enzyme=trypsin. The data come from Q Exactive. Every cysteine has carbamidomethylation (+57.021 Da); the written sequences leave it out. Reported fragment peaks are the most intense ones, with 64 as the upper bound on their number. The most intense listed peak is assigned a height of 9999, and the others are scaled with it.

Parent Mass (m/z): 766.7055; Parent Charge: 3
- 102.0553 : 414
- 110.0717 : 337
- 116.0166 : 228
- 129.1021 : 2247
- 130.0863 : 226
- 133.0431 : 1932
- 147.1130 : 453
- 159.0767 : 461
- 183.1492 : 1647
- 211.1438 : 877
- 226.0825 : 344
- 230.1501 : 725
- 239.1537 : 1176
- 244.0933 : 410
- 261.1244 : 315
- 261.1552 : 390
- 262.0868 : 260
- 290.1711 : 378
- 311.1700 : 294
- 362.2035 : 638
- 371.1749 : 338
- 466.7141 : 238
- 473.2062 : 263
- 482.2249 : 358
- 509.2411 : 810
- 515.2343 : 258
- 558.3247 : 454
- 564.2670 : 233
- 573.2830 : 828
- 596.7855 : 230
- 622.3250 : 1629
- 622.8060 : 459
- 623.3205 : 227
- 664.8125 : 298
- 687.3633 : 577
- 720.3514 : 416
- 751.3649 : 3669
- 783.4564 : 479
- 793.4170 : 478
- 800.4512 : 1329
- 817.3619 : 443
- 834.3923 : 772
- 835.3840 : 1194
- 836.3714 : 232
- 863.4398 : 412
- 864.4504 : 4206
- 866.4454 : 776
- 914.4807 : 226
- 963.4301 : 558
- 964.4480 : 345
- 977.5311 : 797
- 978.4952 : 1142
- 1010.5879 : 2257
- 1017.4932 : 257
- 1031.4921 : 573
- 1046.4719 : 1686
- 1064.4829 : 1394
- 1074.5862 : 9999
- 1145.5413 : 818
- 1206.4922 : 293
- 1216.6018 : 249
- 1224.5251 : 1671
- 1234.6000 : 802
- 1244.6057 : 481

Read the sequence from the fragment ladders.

In neutral form, the 3+ precursor at m/z 766.7055 has a mass of 2297.095 Da.

The y ladder begins at 19.018 (water plus a proton) and is read from the C-terminus:
y1 147.1130: +128.0952 = K
y2 261.1552: +114.0422 = N
y3 362.2035: +101.0483 = T
y4 509.2411: +147.0376 = M(+15.99)
y5 622.3250: +113.0839 = L/I
y6 751.3649: +129.0399 = E
y7 864.4504: +113.0855 = L/I
y8 977.5311: +113.0807 = L/I
y9 1074.5862: +97.0551 = P
y10 1234.6000: +160.0138 = C(+57.02)
Delta (MH+ - last y): 1063.50 = an unread stretch

The b ladder begins at 1.007 (a proton) and is read from the N-terminus:
b2 230.1501: +229.1428 = possibly K + T
b? 573.2830: +343.1329 = an unread stretch
b? 720.3514: +147.0684 = F
b? 834.3923: +114.0409 = N
b? 963.4301: +129.0378 = E
b? 1064.4829: +101.0528 = T
b? 1224.5251: +160.0422 = C(+57.02)

These singly charged ions give only part of the sequence: {229.1428}{343.1329}FNETCPLLELM(ox)TNK. L = Leu or Ile.

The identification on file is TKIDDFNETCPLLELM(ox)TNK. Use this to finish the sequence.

TK accounts for the 229.1428 gap (calc. 229.143).
IDD accounts for the 343.1329 gap (calc. 343.138).
The peptide's calculated mass is 2297.092 Da.

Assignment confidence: firm
Peaks accounted for:
immonium E	102.0553
y1-H2O	129.1021
y1-NH3	130.0863
immonium C(cam)	133.0431
y1	147.1130
int PL-CO	183.1492
int PL	211.1438
int NE-H2O	226.0825
b2	230.1501
int NE	244.0933
int LM(ox)	261.1244
y2	261.1552
int TC	262.0868
y3	362.2035
int CPL	371.1749
b8²⁺	482.2249
y4	509.2411
y5-CH4SO	558.3247
b5	573.2830
y5	622.3250
y6-CH4SO	687.3633
b6	720.3514
y6	751.3649
y7-CH4SO	800.4512
b7-NH3	817.3619
b7	834.3923
y7	864.4504
b8	963.4301
y8	977.5311
y9-CH4SO	1010.5879
b9-H2O	1046.4719
b9	1064.4829
y9	1074.5862
b10-H2O	1206.4922
y10-H2O	1216.6018
b10	1224.5251
y10	1234.6000